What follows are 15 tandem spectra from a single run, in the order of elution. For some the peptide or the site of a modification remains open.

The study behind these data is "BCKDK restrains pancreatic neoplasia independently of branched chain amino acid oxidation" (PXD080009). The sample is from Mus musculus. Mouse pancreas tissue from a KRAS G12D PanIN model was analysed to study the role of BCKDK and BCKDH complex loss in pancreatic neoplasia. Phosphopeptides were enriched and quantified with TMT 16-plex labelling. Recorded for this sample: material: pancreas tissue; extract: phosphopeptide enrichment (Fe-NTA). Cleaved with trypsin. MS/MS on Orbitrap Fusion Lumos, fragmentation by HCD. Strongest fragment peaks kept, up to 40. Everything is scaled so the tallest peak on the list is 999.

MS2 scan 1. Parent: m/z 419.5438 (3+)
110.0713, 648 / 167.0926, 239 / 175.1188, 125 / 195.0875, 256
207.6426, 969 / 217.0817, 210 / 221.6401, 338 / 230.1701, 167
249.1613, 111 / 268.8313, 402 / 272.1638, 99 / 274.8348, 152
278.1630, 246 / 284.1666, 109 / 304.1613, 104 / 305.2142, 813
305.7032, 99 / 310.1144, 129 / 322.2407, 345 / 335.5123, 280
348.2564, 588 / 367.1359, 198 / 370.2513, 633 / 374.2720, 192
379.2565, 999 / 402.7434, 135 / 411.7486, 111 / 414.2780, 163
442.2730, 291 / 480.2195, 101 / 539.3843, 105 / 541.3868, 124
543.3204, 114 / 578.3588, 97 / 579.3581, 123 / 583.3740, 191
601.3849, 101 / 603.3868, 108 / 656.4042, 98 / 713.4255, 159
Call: (+304.21)-HTLGHGDES (very likely)
Modifications: a TMTpro tag on the N-terminus | Organism: Mus musculus
Peaks accounted for: 442.2730 = b(1), 221.6401 = b(1) 2+, 543.3204 = b(2), 272.1638 = b(2) 2+, 656.4042 = b(3), 713.4255 = b(4), 217.0817 = y(2)-H2O, 414.2780 = a(1), 310.1144 = internal-HGD, 367.1359 = internal-GHGD, 110.0713 = immonium H, 305.2142 = cleaved tag

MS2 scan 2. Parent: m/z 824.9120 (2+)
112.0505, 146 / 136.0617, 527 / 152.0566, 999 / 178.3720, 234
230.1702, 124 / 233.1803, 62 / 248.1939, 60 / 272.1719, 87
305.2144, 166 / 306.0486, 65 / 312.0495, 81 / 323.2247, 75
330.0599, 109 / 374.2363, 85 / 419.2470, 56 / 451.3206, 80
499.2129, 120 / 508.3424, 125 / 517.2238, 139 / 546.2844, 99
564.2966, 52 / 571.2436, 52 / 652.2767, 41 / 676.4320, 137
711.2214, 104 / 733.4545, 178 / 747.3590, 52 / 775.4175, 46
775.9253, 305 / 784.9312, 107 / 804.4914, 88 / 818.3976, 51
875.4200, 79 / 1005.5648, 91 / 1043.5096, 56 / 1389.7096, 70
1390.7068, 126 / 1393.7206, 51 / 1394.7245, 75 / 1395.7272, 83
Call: (+304.21)-S(+79.97)GDGGSAGPAGK(+304.21) (very likely)
Modifications: a TMTpro tag on the N-terminus, phosphorylation on S1 and a TMTpro tag on K12 | Organism: Mus musculus
Peaks accounted for: 451.3206 = y(1), 508.3424 = y(2), 676.4320 = y(4), 733.4545 = y(5), 804.4914 = y(6), 1005.5648 = y(9), 546.2844 = b(3)-H3PO4, 747.3590 = b(6)-H3PO4, 818.3976 = b(7)-H3PO4, 875.4200 = b(8)-H3PO4, 1043.5096 = b(10)-H3PO4, 775.9253 = precursor-H3PO4 2+, 305.2144 = cleaved tag

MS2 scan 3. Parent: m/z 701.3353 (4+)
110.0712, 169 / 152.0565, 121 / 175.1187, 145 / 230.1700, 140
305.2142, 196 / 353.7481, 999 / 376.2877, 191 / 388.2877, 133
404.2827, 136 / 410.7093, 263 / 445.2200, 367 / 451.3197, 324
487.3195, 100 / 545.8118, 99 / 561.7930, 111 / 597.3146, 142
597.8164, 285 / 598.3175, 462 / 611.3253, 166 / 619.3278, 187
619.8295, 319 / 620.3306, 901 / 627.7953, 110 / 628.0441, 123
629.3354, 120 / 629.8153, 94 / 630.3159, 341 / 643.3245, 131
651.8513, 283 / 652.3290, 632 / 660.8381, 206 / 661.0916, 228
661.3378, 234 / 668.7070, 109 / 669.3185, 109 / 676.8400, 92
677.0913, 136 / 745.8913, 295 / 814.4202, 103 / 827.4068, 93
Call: (+304.21)-VM(+15.99)HTQC(+57.02)HSTPDS(+79.97)AEDVRK(+304.21) (very likely)
Modifications: a TMTpro tag on the N-terminus, oxidation on M2, carbamidomethylation on C6, phosphorylation on S12 and a TMTpro tag on K18 | Organism: Mus musculus
Peaks accounted for: 451.3197 = y(1), 353.7481 = y(3) 2+, 404.2827 = b(1), 545.8118 = y(7)-H3PO4 2+, 651.8513 = y(9)-H3PO4 2+, 745.8913 = y(11)-H3PO4 2+, 814.4202 = y(12)-H3PO4 2+, 487.3195 = b(2)-CH4SO, 376.2877 = a(1), 676.8400 = precursor-H3PO4 4+, 110.0712 = immonium H, 305.2142 = cleaved tag, 677.0913 = precursor-H3PO4 4+ isotope

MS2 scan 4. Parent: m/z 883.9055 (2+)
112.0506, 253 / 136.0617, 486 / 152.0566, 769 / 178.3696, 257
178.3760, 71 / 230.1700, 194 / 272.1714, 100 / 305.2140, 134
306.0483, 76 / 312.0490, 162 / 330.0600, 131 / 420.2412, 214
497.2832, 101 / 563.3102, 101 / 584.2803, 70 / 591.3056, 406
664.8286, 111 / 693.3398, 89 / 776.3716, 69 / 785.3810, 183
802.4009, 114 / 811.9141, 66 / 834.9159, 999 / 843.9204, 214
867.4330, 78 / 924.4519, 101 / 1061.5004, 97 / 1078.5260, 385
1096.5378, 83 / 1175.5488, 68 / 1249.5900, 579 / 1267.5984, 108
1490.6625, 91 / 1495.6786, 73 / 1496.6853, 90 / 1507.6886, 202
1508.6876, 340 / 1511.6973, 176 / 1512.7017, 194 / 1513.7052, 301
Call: (+304.21)-DGNPGGPGSERGPS(+79.97)V (near certain)
Modifications: a TMTpro tag on the N-terminus and phosphorylation on S14 | Organism: Mus musculus
Peaks accounted for: 420.2412 = b(1), 591.3056 = b(3), 802.4009 = b(6), 664.8286 = b(11) 2+, 693.3398 = b(12) 2+, 497.2832 = y(5)-H3PO4, 867.4330 = y(9)-H3PO4, 924.4519 = y(10)-H3PO4, 1078.5260 = y(12)-H3PO4, 1249.5900 = y(14)-H3PO4, 785.3810 = b(6)-NH3, 776.3716 = b(14)-H3PO4 2+, 563.3102 = a(3), 834.9159 = precursor-H3PO4 2+, 584.2803 = internal-PGSERG, 305.2140 = cleaved tag

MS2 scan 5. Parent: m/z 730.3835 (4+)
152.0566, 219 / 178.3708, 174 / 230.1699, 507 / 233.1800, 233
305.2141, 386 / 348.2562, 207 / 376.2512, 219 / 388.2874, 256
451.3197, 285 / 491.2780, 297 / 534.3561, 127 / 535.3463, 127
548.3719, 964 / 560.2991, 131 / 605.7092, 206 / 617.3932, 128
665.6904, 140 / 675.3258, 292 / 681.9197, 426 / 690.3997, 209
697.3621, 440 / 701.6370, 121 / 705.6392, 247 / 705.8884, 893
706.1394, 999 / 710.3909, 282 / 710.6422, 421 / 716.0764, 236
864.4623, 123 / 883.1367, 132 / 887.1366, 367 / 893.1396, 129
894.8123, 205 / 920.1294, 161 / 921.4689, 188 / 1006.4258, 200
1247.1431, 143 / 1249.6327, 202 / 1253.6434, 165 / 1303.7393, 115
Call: (+304.21)-ADS(+79.97)DSEDK(+304.21)GEESK(+304.21)PK(+304.21) (very likely); else (+304.21)-ADSDS(+79.97)EDK(+304.21)GEESK(+304.21)PK(+304.21) (long shot)
The doubt is over which residue is modified.
Modifications: a TMTpro tag on the N-terminus, phosphorylation on S3, a TMTpro tag on K8, a TMTpro tag on K13 and a TMTpro tag on K15 | Organism: Mus musculus
Peaks accounted for, assuming the first: 451.3197 = y(1), 548.3719 = y(2), 534.3561 = y(4) 2+, 605.7092 = y(8) 3+, 716.0764 = y(11) 3+, 376.2512 = b(1), 491.2780 = b(2), 560.2991 = b(3)-H3PO4, 675.3258 = b(4)-H3PO4, 1006.4258 = b(7)-H3PO4, 348.2562 = a(1), 705.8884 = precursor-H3PO4 4+, 617.3932 = internal-SK(+304.21)P, 305.2141 = cleaved tag, 706.1394 = precursor-H3PO4 4+ isotope

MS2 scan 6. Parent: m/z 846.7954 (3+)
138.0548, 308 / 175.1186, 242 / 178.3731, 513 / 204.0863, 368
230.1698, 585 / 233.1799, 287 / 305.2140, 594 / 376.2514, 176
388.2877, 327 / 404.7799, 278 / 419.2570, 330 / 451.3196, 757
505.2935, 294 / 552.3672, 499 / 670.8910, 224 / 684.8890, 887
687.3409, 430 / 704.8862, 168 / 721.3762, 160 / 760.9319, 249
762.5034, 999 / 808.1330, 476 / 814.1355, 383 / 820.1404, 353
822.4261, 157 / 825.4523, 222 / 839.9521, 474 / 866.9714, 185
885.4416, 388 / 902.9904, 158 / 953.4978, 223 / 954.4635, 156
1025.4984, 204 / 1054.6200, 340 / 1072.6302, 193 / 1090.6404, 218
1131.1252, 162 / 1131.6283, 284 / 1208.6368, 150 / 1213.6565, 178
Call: (+304.21)-NSSQTGGK(+304.21)PGSS(+79.97)PITK(+304.21) (likely); else (+304.21)-NSSQTGGK(+304.21)PGS(+79.97)SPITK(+304.21) (long shot)
The doubt is over which residue is modified.
Organism: Mus musculus
Peaks accounted for, assuming the first: 451.3196 = y(1), 552.3672 = y(2), 762.5034 = y(4), 419.2570 = b(1), 721.3762 = b(4), 822.4261 = b(5), 684.8890 = b(8) 2+, 1072.6302 = y(8)-H3PO4, 839.9521 = b(12)-H3PO4 2+, 814.1355 = precursor-H3PO4 3+, 305.2140 = cleaved tag

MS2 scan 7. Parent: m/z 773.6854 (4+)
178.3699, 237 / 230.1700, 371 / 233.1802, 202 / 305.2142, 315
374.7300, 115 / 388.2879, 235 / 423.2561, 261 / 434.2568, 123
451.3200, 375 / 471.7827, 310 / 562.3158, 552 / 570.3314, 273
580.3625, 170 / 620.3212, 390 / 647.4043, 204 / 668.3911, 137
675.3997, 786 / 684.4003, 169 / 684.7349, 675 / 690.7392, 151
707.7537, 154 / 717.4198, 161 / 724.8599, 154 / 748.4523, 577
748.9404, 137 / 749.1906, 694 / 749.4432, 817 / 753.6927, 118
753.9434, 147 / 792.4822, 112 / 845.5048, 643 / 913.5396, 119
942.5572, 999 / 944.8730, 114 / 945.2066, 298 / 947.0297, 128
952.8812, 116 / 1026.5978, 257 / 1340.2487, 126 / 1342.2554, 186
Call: (+304.21)-EADSK(+304.21)PVSQK(+304.21)S(+79.97)PPPAEK(+304.21) (very likely); else (+304.21)-EADSK(+304.21)PVS(+79.97)QK(+304.21)SPPPAEK(+304.21) (long shot)
The doubt is over which residue is modified.
Modifications: a TMTpro tag on the N-terminus, a TMTpro tag on K5, a TMTpro tag on K10, phosphorylation on S11 and a TMTpro tag on K17 | Organism: Mus musculus
Peaks accounted for, assuming the first: 451.3200 = y(1), 580.3625 = y(2), 748.4523 = y(4), 374.7300 = y(4) 2+, 845.5048 = y(5), 423.2561 = y(5) 2+, 942.5572 = y(6), 471.7827 = y(6) 2+, 434.2568 = b(1), 620.3212 = b(3), 570.3314 = b(5) 2+, 668.3911 = b(7) 2+, 1026.5978 = b(11)-H3PO4 2+, 749.1906 = precursor-H3PO4 4+, 305.2142 = cleaved tag, 749.4432 = precursor-H3PO4 4+ isotope

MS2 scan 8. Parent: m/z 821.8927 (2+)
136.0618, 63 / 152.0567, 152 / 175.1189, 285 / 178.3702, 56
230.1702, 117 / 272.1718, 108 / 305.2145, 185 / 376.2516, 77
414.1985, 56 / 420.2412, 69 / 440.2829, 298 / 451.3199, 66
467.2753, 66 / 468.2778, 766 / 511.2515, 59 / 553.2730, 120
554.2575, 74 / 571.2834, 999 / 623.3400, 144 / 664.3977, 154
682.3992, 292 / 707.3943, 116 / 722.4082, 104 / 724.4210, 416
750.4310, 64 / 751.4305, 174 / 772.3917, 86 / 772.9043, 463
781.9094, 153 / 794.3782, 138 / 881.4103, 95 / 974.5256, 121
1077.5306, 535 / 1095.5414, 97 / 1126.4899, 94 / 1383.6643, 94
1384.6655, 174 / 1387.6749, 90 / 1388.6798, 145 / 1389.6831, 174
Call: (+304.21)-YPVSPGS(+79.97)PPSDR (very likely)
Modifications: a TMTpro tag on the N-terminus and phosphorylation on S7 | Organism: Mus musculus
Peaks accounted for: 175.1189 = y(1), 571.2834 = y(5), 468.2778 = b(1), 664.3977 = b(3), 751.4305 = b(4), 553.2730 = y(5)-H2O, 554.2575 = y(5)-NH3, 794.3782 = y(8)-H3PO4, 881.4103 = y(9)-H3PO4, 1077.5306 = y(11)-H3PO4, 974.5256 = b(7)-H3PO4, 440.2829 = a(1), 772.9043 = precursor-H3PO4 2+, 305.2145 = cleaved tag

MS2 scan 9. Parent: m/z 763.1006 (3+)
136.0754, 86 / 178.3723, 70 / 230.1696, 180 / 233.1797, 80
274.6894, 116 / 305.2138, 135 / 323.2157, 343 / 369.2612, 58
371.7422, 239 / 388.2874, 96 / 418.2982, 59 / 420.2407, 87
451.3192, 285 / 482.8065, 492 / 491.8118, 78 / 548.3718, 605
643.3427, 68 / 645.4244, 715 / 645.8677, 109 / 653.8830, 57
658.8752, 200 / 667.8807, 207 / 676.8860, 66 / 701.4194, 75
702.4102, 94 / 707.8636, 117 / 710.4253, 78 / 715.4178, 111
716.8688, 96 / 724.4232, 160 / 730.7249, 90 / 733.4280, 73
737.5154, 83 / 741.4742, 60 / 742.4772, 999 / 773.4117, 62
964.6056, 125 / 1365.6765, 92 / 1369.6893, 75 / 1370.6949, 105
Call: (+304.21)-K(+304.21)GTS(+79.97)PGSELPPPK(+304.21) (very likely); else (+304.21)-K(+304.21)GT(+79.97)SPGSELPPPK(+304.21) (long shot)
The doubt is over which residue is modified.
Modifications: a TMTpro tag on the N-terminus, a TMTpro tag on K1, phosphorylation on S4 and a TMTpro tag on K13 | Organism: Mus musculus
Peaks accounted for, assuming the first: 451.3192 = y(1), 548.3718 = y(2), 274.6894 = y(2) 2+, 645.4244 = y(3), 323.2157 = y(3) 2+, 742.4772 = y(4), 371.7422 = y(4) 2+, 737.5154 = b(1), 369.2612 = b(1) 2+, 716.8688 = b(8) 2+, 773.4117 = b(9) 2+, 964.6056 = b(4)-H3PO4, 482.8065 = b(4)-H3PO4 2+, 643.3427 = b(7)-H2O 2+, 667.8807 = b(8)-H3PO4 2+, 707.8636 = b(8)-H2O 2+, 724.4232 = b(9)-H3PO4 2+, 305.2138 = cleaved tag

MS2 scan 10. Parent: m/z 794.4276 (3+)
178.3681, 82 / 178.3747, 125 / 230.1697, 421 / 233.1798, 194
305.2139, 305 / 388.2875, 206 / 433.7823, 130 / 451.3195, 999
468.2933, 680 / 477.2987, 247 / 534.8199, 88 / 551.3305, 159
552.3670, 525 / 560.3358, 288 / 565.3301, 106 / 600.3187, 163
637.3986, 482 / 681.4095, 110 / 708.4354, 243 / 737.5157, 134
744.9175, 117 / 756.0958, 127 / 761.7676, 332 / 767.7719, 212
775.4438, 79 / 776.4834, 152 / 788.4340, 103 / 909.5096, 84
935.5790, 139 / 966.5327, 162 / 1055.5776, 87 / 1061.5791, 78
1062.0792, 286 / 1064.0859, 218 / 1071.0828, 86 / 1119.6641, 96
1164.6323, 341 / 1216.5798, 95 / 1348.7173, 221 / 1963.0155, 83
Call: (+304.21)-K(+304.21)ES(+79.97)PSPTGNSAWK(+304.21) (very likely); else (+304.21)-K(+304.21)ESPS(+79.97)PTGNSAWK(+304.21) (long shot)
The doubt is over which residue is modified.
Modifications: a TMTpro tag on the N-terminus, a TMTpro tag on K1, phosphorylation on S3 and a TMTpro tag on K13 | Organism: Mus musculus
Peaks accounted for, assuming the first: 451.3195 = y(1), 637.3986 = y(2), 708.4354 = y(3), 909.5096 = y(5), 966.5327 = y(6), 1164.6323 = y(8), 1348.7173 = y(10), 737.5157 = b(1), 433.7823 = b(2) 2+, 935.5790 = b(3)-H3PO4, 468.2933 = b(3)-H3PO4 2+, 1119.6641 = b(5)-H3PO4, 560.3358 = b(5)-H3PO4 2+, 600.3187 = b(5)-H2O 2+, 744.9175 = b(9)-H3PO4 2+, 761.7676 = precursor-H3PO4 3+, 305.2139 = cleaved tag

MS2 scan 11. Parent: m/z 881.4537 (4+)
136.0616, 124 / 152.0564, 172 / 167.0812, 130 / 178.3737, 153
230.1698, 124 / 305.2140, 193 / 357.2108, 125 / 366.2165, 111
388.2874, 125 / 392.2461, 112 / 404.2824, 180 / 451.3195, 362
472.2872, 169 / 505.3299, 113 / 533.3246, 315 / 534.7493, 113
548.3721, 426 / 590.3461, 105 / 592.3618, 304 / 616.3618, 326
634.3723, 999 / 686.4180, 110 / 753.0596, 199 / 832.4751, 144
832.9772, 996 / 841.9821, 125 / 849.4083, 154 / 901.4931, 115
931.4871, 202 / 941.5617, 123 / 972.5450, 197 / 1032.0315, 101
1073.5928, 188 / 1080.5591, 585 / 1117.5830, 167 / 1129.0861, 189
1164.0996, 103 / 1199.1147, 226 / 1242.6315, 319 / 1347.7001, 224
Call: (+304.21)-VETPPLSAS(+79.97)PPQQRPPGPGTGDSAQTLPSLR (likely); else (+304.21)-VETPPLS(+79.97)ASPPQQRPPGPGTGDSAQTLPSLR (long shot)
The doubt is over which residue is modified.
Organism: Mus musculus
Peaks accounted for, assuming the first: 472.2872 = y(4), 686.4180 = y(6), 972.5450 = y(9), 1032.0315 = y(20) 2+, 1080.5591 = y(21) 2+, 1129.0861 = y(22) 2+, 753.0596 = y(22) 3+, 404.2824 = b(1), 533.3246 = b(2), 634.3723 = b(3), 941.5617 = b(6), 1199.1147 = y(24)-H3PO4 2+, 1242.6315 = y(25)-H3PO4 2+, 1347.7001 = y(27)-H3PO4 2+, 616.3618 = b(3)-H2O, 505.3299 = a(2), 305.2140 = cleaved tag

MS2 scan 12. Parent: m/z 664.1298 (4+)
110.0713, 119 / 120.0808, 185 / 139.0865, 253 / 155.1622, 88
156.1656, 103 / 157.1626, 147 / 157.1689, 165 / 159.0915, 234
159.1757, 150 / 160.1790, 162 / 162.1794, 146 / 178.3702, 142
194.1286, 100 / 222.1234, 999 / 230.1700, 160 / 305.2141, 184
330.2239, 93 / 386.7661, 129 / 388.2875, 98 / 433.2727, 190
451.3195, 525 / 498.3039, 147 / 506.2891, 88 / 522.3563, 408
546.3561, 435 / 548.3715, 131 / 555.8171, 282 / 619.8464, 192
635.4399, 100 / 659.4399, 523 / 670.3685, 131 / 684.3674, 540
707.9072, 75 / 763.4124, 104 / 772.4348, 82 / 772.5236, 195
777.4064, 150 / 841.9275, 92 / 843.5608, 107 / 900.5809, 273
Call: (+304.21)-QLLLAGLQNAGRS(+79.97)PTNLAK(+304.21) (very likely); else (+304.21)-QLLLAGLQNAGRSPT(+79.97)NLAK(+304.21) (long shot)
The doubt is over which residue is modified.
Modifications: a TMTpro tag on the N-terminus, phosphorylation on S13 and a TMTpro tag on K19
Peaks accounted for, assuming the first: 451.3195 = y(1), 522.3563 = y(2), 635.4399 = y(3), 433.2727 = b(1), 546.3561 = b(2), 659.4399 = b(3), 772.5236 = b(4), 843.5608 = b(5), 900.5809 = b(6), 707.9072 = y(11)-H3PO4 2+, 305.2141 = cleaved tag

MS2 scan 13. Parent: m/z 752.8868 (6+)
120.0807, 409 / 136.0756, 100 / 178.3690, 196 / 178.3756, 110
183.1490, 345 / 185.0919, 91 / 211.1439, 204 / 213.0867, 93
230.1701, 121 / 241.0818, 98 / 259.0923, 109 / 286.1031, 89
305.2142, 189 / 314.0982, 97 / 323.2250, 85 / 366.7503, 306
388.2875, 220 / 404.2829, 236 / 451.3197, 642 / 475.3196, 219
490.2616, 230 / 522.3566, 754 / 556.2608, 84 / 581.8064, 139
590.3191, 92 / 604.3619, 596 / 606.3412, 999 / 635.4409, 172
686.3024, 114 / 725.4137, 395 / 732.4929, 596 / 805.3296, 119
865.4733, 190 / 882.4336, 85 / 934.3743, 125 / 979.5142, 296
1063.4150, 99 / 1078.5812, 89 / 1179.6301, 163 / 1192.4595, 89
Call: (+304.21)-VAEFNNVTPLSEEEVTSVK(+304.21)DMS(+79.97)PSAETEAPLAK(+304.21) (toss-up); else (+304.21)-VAEFNNVTPLSEEEVTSVK(+304.21)DMSPSAET(+79.97)EAPLAK(+304.21) (long shot); else (+304.21)-VAEFNNVTPLSEEEVTSVK(+304.21)DMSPS(+79.97)AETEAPLAK(+304.21) (long shot); else (+304.21)-VAEFNNVTPLS(+79.97)EEEVTSVK(+304.21)DMSPSAETEAPLAK(+304.21) (long shot)
The doubt is over which residue is modified.
Peaks accounted for, assuming the first: 451.3197 = y(1), 522.3566 = y(2), 635.4409 = y(3), 732.4929 = y(4), 366.7503 = y(4) 2+, 404.2829 = b(1), 475.3196 = b(2), 604.3619 = b(3), 865.4733 = b(5), 979.5142 = b(6), 1078.5812 = b(7), 1179.6301 = b(8), 183.1490 = internal-PL-CO, 185.0919 = internal-PS, 211.1439 = internal-PL, 241.0818 = internal-EE-H2O, 259.0923 = internal-EE, 556.2608 = internal-PLSEE, 120.0807 = immonium F, 305.2142 = cleaved tag

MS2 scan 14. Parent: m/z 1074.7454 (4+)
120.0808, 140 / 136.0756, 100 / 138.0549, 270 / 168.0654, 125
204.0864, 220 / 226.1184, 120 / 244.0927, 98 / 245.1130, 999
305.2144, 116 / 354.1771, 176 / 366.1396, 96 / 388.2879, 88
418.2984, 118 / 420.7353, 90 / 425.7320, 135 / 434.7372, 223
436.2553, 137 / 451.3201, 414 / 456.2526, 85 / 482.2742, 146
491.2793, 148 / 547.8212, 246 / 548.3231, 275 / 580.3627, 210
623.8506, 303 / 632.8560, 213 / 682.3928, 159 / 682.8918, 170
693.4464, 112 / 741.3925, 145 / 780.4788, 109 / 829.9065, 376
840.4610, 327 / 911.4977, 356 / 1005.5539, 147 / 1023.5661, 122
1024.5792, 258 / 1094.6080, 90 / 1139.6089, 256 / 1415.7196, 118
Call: (+304.21)-MPPHTILS(+79.97)TVPQQMFSDAGSGDDALDGDDDLVIDIPE (long shot); else (+304.21)-MPPHTILST(+79.97)VPQQMFSDAGSGDDALDGDDDLVIDIPE (long shot); else (+304.21)-MPPHT(+79.97)ILSTVPQQMFSDAGSGDDALDGDDDLVIDIPE (long shot)
The doubt is over which residue is modified.
Peaks accounted for, assuming the first: 245.1130 = y(2), 436.2553 = b(1), 434.7372 = b(5) 2+, 491.2793 = b(6) 2+, 547.8212 = b(7) 2+, 425.7320 = b(5)-H2O 2+, 482.2742 = b(6)-H2O 2+, 632.8560 = b(9)-H3PO4 2+, 682.3928 = b(10)-H3PO4 2+, 244.0927 = internal-DAG, 354.1771 = internal-PQQ, 120.0808 = immonium F, 305.2144 = cleaved tag, 548.3231 = b(7) 2+ isotope, 682.8918 = b(10)-H3PO4 2+ isotope

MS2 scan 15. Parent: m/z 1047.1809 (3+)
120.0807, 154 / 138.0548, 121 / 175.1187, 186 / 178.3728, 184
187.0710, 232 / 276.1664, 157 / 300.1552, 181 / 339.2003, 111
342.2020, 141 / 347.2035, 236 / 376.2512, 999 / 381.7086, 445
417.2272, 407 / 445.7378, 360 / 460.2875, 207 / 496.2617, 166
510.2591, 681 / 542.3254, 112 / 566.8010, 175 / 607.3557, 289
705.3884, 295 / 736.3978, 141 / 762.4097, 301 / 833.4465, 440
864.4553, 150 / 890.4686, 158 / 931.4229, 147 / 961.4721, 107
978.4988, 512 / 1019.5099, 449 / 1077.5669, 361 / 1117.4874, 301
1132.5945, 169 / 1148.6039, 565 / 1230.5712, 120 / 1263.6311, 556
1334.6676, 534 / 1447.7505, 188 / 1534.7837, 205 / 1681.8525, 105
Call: (+304.21)-APS(+79.97)YGAGELLDFSLADAVNQEFLATR (near certain)
Modifications: a TMTpro tag on the N-terminus and phosphorylation on S3 | Organism: Mus musculus
Peaks accounted for: 175.1187 = y(1), 276.1664 = y(2), 347.2035 = y(3), 460.2875 = y(4), 607.3557 = y(5), 736.3978 = y(6), 864.4553 = y(7), 978.4988 = y(8), 1077.5669 = y(9), 1148.6039 = y(10), 1263.6311 = y(11), 1334.6676 = y(12), 1447.7505 = y(13), 1534.7837 = y(14), 1681.8525 = y(15), 376.2512 = b(1), 931.4229 = b(6), 1117.4874 = b(8), 1230.5712 = b(9), 961.4721 = y(8)-NH3, 542.3254 = b(3)-H3PO4, 705.3884 = b(4)-H3PO4, 762.4097 = b(5)-H3PO4, 833.4465 = b(6)-H3PO4, 890.4686 = b(7)-H3PO4, 1019.5099 = b(8)-H3PO4, 1132.5945 = b(9)-H3PO4, 187.0710 = internal-GE, 300.1552 = internal-GEL, 342.2020 = internal-LLD, 120.0807 = immonium F